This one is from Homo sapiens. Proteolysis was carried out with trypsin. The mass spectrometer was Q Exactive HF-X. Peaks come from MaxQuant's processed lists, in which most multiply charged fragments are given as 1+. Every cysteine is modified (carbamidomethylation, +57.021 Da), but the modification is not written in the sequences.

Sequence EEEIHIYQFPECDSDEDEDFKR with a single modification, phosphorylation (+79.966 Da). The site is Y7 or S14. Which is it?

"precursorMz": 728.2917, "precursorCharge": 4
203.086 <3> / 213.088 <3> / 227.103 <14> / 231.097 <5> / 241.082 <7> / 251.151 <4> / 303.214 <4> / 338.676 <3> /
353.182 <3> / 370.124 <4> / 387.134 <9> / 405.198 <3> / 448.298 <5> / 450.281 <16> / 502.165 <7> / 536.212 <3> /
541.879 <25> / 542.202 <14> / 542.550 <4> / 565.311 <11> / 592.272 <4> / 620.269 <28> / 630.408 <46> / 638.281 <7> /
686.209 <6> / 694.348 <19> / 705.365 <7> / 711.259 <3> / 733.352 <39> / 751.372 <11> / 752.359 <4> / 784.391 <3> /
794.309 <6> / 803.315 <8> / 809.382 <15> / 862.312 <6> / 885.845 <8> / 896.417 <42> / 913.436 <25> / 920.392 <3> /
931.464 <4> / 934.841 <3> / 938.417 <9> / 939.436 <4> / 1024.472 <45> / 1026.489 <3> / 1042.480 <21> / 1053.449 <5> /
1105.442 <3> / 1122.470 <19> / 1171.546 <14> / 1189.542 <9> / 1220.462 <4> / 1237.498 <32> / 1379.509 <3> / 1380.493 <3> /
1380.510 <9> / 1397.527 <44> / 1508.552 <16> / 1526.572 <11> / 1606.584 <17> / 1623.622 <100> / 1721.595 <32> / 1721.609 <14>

Putting the modification on S14 matches b8 at 1042.480, b9 at 1189.542 and y13 at 1721.595; putting it on Y7 does not. The site turns out to be S14: EEEIHIYQFPECDS[Phospho]DEDEDFKR.

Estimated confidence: 0.99
Marked peaks:
PE internal	227.103
a2	231.097
b2-H2O	241.082
IH internal	251.151
y2	303.214
y5-H2O(2+)	338.676
b3-H2O	370.124
PEC internal	387.134
y6(2+)	405.198
y3	450.281
PECD internal	502.165
y4	565.311
b5-H2O	620.269
b5	638.281
y5	694.348
b6-H2O	733.352
b6	751.372
y6	809.382
y14-H3PO4(2+)	885.845
b7-H2O	896.417
y14(2+)	934.841
y7	938.417
b8-H2O	1024.472
b8	1042.480
y8	1053.449
y9-H3PO4	1122.470
b9-H2O	1171.546
b9	1189.542
y9	1220.462
y10-H3PO4	1237.498
y11-H3PO4	1397.527
y12-H3PO4	1526.572
y13-H3PO4	1623.622
y13	1721.595